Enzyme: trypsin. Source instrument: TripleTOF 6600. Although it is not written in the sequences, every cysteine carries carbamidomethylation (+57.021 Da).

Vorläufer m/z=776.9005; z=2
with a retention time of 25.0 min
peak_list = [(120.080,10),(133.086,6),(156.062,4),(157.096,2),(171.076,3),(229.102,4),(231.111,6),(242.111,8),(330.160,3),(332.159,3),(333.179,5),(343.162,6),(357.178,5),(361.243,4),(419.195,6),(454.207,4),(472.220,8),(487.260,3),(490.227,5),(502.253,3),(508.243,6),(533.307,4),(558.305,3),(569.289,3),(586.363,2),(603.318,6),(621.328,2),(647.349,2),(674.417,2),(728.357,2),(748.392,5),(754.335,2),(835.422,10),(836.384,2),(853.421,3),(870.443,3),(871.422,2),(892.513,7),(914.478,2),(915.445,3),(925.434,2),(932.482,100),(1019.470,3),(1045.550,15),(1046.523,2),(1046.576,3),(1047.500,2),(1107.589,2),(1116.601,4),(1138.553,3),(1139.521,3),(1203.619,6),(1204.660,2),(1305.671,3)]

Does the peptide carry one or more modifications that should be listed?
No, there is none to report.

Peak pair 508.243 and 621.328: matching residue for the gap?
Gap 113.085: leucine or isoleucine (L/I), residue mass 113.084.

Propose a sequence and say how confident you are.
FTTSAIPSSQSLASR (prob. 0.99)

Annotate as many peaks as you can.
[(120.080, "imm. F"), (231.111, "b2-18"), (332.159, "b3-18"), (419.195, "b4-18"), (490.227, "b5-18"), (508.243, "b5"), (533.307, "y5"), (603.318, "b6-18"), (621.328, "b6"), (748.392, "y7"), (835.422, "y8"), (914.478, "y9-18"), (915.445, "y9-17"), (932.482, "y9"), (1045.550, "y10"), (1116.601, "y11"), (1203.619, "y12")]

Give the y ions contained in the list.
y5, y7, y8, y9, y10, y11 and y12.